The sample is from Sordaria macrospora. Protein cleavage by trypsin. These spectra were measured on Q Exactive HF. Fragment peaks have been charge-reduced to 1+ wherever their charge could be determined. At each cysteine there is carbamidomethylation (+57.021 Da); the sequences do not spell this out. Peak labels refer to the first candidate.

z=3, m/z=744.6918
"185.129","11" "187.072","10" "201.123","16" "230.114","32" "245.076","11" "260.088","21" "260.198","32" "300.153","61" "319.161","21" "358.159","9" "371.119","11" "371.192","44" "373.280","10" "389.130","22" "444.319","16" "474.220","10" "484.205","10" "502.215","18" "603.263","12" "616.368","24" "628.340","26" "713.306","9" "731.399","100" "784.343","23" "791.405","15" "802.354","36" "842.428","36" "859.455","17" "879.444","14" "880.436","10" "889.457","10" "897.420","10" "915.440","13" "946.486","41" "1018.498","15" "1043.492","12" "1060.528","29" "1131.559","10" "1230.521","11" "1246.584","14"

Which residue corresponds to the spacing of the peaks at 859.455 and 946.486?
Taking the difference yields 87.031, in agreement with serine (S), residue mass 87.032.

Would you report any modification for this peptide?
Yes. Modification(s): deamidation on N16.

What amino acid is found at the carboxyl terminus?
Lysine, symbol K.

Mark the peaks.
185.129 → AL internal
187.072 → AD internal
230.114 → TQ internal
245.076 → DE internal
260.088 → b3
260.198 → y2
300.153 → LAD internal
358.159 → DEL internal
371.119 → b4-18
371.192 → ALAD internal
373.280 → y3
389.130 → b4
444.319 → y4
474.220 → a5
484.205 → b5-18
502.215 → b5
603.263 → b6
616.368 → y6
713.306 → b7-18
731.399 → y7
784.343 → b8-18
802.354 → b8
842.428 → y8-17
859.455 → y8
915.440 → b9
946.486 → y9
1043.492 → y10-17
1060.528 → y10
1131.559 → y11
1246.584 → y12

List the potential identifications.
SGDELTQALADANSQN[Deamidated]GDAILK - 99%

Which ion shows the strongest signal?
That peak, m/z 731.399, is y7: the last 7 residues (NGDAILK), charge 1+.

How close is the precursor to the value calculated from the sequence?
Theoretical m/z 744.6924; mass error -0.8 ppm.